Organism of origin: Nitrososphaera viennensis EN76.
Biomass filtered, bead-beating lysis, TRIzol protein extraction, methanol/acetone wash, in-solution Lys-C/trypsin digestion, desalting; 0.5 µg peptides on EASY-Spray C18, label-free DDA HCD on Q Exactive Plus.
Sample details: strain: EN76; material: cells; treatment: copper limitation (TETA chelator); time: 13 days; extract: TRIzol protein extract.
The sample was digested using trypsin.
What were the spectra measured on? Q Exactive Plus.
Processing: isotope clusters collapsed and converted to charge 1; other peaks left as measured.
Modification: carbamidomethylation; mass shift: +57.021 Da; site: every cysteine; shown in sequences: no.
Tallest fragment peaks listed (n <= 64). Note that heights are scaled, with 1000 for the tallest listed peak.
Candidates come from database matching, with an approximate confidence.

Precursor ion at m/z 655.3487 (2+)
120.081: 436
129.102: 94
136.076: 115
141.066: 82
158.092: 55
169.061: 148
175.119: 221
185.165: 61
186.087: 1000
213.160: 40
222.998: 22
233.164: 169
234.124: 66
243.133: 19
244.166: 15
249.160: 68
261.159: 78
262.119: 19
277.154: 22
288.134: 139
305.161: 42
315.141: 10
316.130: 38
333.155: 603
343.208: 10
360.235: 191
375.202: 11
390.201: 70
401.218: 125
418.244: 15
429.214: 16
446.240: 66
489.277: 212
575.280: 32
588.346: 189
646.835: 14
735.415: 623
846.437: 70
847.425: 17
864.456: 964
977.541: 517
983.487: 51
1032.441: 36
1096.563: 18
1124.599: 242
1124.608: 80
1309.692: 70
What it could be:
#1 ANFLEFVEGKR | 99%
Modifications: none | Formula: C60H92N16O17 | Monoisotopic mass: 1308.6826 Da | Mass error: +0.2 ppm | Intensity explained: 83% | Protein's organism: Nitrososphaera viennensis | Neutral mass: 1308.683 Da | Order not fixed by the main ion series: A1-N2, G9-K10
Peak identities:
mz,ion
120.08,immonium F
158.09,a2
169.06,b2-17
175.12,y1
186.09,b2
233.16,internal-FL-28
234.12,internal-NF-28
243.13,internal-LE
261.16,internal-FL
262.12,internal-NF
305.16,a3
316.13,b3-17
333.16,b3
343.21,y3-17
360.24,y3
375.20,internal-NFL
390.20,internal-FLE
418.24,a4
429.21,b4-17
446.24,b4
489.28,y4
575.28,b5
588.35,y5
646.84,precursor-17^2
735.42,y6
847.43,y7-17
864.46,y7
977.54,y8
1124.61,y9
1309.69,precursor